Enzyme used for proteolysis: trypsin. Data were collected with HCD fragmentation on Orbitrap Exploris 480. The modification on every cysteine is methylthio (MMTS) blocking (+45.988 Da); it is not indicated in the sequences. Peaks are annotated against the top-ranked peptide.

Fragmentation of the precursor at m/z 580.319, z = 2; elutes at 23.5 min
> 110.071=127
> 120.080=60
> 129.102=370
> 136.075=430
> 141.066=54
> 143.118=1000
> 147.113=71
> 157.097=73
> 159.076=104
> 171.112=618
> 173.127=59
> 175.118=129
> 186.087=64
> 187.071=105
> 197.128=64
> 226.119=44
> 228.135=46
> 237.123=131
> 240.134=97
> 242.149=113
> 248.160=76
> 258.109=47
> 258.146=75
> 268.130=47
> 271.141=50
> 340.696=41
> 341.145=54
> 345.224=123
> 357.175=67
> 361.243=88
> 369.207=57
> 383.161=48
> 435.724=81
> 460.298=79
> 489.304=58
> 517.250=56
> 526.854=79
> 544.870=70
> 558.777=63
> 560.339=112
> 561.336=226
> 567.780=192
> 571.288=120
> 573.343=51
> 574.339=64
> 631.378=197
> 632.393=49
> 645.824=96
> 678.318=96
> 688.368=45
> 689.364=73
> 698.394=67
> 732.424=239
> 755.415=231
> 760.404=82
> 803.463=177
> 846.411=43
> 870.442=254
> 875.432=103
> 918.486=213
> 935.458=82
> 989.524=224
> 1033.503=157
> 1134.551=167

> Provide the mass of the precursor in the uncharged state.
A neutral mass of 1158.623 Da follows from (m/z − 1.00728) × 2.

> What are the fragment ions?
147.113 -> y1 +K; 248.160 -> y2 +T; 361.243 -> y3 +L; 489.304 -> y4 +Q; 560.339 -> y5 +A; 631.378 -> y6 +A; 732.424 -> y7 +T; 803.463 -> y8 +A; 918.486 -> y9 +D; 989.524 -> y10 +A; 171.112 -> b2 +GL; 242.149 -> b3 +A; 357.175 -> b4 +D; 129.102 -> y1-18; 143.118 -> a2; 258.109 -> internal ADA; 271.141 -> internal AAQ

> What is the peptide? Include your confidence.
* GLADATAAQLTK - high, 99%